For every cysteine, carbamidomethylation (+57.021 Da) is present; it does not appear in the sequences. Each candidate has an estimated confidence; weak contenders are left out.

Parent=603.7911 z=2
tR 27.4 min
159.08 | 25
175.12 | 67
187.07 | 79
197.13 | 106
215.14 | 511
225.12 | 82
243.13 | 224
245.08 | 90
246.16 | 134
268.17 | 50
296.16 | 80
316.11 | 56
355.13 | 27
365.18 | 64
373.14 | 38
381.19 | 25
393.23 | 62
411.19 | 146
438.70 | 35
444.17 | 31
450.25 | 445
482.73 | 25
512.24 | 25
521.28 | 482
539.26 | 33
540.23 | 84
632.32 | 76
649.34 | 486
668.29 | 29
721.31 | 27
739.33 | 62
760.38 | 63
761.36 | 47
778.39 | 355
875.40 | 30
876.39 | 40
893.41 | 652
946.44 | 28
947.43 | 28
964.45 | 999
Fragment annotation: {"175.12": "y1", "246.16": "y2", "393.23": "y3", "450.25": "y4", "521.28": "y5", "649.34": "y6", "778.39": "y7", "893.41": "y8", "964.45": "y9", "482.73": "y9^2+", "243.13": "b2", "632.32": "y6-NH3", "760.38": "y7-H2O", "761.36": "y7-NH3", "381.19": "y7-NH3^2+", "875.40": "y8-H2O", "876.39": "y8-NH3", "438.70": "y8-NH3^2+", "946.44": "y9-H2O", "225.12": "b2-H2O", "296.16": "b3-H2O", "411.19": "b4-H2O", "540.23": "b5-H2O", "668.29": "b6-H2O", "739.33": "b7-H2O", "215.14": "a2", "159.08": "internal AD-CO", "187.07": "internal AD", "245.08": "internal DE", "316.11": "internal ADE", "355.13": "internal DEQ-H2O", "373.14": "internal DEQ", "444.17": "internal ADEQ", "947.43": "y9-H2O iso1"}
Match: ELADEQAGFAR 99%
Mods: none; Calculated mass: 1205.5677 Da; Precursor mass error: -0.0 ppm; Bond coverage: 9 of 10; Measured neutral mass: 1205.568 Da

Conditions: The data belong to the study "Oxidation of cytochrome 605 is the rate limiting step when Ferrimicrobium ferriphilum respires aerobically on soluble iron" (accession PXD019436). The sample was prepared from Ferrimicrobium acidiphilum DSM 19497. Proteolytic enzyme: trypsin. How were the spectra acquired? On Orbitrap Fusion, using HCD.